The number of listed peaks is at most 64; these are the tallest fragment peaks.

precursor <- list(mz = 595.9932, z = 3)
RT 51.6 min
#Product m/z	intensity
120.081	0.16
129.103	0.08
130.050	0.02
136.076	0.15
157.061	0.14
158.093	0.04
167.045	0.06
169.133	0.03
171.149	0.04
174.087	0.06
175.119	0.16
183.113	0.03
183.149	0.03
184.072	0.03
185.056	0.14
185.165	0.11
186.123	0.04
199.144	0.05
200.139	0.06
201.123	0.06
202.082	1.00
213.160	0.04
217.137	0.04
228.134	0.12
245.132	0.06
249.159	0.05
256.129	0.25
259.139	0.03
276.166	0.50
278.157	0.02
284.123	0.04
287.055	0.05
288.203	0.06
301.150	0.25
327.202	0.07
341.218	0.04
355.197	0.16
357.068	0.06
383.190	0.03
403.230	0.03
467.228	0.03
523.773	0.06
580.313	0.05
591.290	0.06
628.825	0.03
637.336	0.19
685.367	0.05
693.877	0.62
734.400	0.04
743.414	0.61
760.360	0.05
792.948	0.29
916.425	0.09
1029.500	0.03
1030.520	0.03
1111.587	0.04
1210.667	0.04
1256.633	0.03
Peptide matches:
- SNVVINLIGREWETR (firm)
Elemental formula: C78H128N24O24
Calculated mass: 1784.9533 Da
Mass error: +2.5 ppm
Share of listed intensity explained: 74%
Bond coverage: 10 of 14
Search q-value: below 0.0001
Neutral mass: 1784.958 Da
Peak assignments: 158.093 [y1-NH3]; 171.149 [VV-CO internal]; 174.087 [a2]; 175.119 [y1]; 184.072 [b2-H2O]; 185.056 [b2-NH3]; 185.165 [VI-CO internal]; 199.144 [VV internal]; 200.139 [IN-CO internal]; 202.082 [b2]; 213.160 [VI internal]; 228.134 [IN internal]; 259.139 [y2-NH3]; 276.166 [y2]; 284.123 [b3-NH3]; 301.150 [b3]; 327.202 [VIN internal]; 341.218 [INL internal]; 383.190 [b4-NH3]; 467.228 [y7++]; 523.773 [y8++]; 580.313 [y9++]; 591.290 [y4]; 628.825 [y10-NH3++]; 637.336 [y10++]; 685.367 [y11-NH3++]; 693.877 [y11++]; 734.400 [y12-H2O++]; 743.414 [y12++]; 792.948 [y13++]; 916.425 [y7-NH3]; 1256.633 [y10-NH3]

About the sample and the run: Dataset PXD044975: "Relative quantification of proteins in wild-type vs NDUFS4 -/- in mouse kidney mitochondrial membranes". In terms of species, the sample is from Mus musculus. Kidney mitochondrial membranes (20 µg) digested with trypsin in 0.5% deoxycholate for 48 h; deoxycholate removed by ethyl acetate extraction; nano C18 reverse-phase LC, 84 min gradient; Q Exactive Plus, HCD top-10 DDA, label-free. The sample: material: kidney mitochondrial membranes; genotype: wild type; health: healthy; time: age 4-5 weeks. Digestion was done with trypsin. Precursor fragmentation: HCD.